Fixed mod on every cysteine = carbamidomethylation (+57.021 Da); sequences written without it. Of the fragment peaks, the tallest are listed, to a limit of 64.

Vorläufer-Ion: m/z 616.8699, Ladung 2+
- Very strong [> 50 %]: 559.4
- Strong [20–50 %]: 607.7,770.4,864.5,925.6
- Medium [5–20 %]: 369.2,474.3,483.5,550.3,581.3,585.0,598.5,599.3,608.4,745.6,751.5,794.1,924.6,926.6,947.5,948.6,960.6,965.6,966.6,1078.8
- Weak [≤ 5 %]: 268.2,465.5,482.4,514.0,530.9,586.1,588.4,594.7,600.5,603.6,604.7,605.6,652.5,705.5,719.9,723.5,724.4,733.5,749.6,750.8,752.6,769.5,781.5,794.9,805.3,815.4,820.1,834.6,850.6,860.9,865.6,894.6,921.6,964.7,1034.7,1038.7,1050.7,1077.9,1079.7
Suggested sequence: DGR[Label:13C(6)15N(4)]LEGLITIK[Label:13C(6)15N(2)]
Assignment confidence: confident, 99%
Theoretical neutral mass: 1231.7255 Da
Mass error: -0.2 ppm
Explained intensity: 51%
Cleavages seen: 8 of 10
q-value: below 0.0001
Source protein: Inosine-5'-monophosphate dehydrogenase (guaB, P65169)
Residues: 191-201
Protein's organism: Staphylococcus aureus
Stretches of unproven order: G2-R3, G6-L7
Fragment ions: 268.2: y2, 369.2: y3, 482.4: y4, 559.4: y10²⁺, 581.3: b5, 607.7: p-H2O²⁺, 652.5: y6, 733.5: b7-H2O, 751.5: b7, 752.6: b7 isotope, 781.5: y7, 864.5: b8, 865.6: b8 isotope, 894.6: y8, 947.5: b9-H2O, 965.6: b9, 966.6: b9 isotope, 1050.7: a10, 1078.8: b10, 1079.7: b10 isotope

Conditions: Organism(s): Staphylococcus aureus subsp. aureus str. Newman. The protease here was trypsin. Ions fragmented via CID. Low-resolution MS/MS; allow 0.5 m/z on fragment masses.